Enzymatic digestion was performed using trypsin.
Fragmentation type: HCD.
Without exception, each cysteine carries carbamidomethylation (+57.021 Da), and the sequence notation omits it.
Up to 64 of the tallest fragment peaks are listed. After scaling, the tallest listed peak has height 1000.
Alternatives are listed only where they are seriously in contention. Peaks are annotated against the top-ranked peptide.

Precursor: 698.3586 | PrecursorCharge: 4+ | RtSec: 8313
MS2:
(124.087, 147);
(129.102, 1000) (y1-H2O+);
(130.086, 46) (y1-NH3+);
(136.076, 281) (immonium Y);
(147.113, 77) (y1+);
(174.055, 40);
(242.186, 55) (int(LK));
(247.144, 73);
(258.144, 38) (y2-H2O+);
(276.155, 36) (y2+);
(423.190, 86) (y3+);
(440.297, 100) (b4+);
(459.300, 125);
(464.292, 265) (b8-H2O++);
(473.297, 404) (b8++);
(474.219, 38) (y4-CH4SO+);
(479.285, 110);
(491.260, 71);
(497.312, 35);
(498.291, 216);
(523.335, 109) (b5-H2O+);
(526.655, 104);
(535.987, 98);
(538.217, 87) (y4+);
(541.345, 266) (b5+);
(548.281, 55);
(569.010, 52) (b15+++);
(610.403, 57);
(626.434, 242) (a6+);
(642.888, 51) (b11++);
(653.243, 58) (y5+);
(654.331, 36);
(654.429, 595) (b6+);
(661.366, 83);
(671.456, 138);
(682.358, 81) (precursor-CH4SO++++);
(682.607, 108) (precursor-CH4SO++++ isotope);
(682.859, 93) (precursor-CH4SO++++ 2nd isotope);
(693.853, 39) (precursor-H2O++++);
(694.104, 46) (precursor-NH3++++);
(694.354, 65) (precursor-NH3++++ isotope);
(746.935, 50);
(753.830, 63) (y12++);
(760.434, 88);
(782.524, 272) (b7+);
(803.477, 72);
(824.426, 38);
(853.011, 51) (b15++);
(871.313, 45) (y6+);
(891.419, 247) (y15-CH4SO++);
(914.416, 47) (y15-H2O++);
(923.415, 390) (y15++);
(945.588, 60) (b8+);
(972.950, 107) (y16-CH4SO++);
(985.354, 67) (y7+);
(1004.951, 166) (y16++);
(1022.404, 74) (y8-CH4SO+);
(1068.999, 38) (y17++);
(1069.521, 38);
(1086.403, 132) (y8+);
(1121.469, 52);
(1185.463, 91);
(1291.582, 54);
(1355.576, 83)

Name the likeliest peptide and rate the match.
RGILTLKYPIEHGIITNW[+31.9898]DDM[+15.9949]EK (confidence 90%)

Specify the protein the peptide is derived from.
Actin, alpha skeletal muscle (ACTA1, P68133), residues 64 to 86; it is shared, with other genes numbering 3.

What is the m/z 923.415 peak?
Assignment for m/z 923.415: y15++, i.e. the last 15 residues (PIEHGIITNWDDMEK), charge 2+.

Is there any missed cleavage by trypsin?
2, after R1 and K7.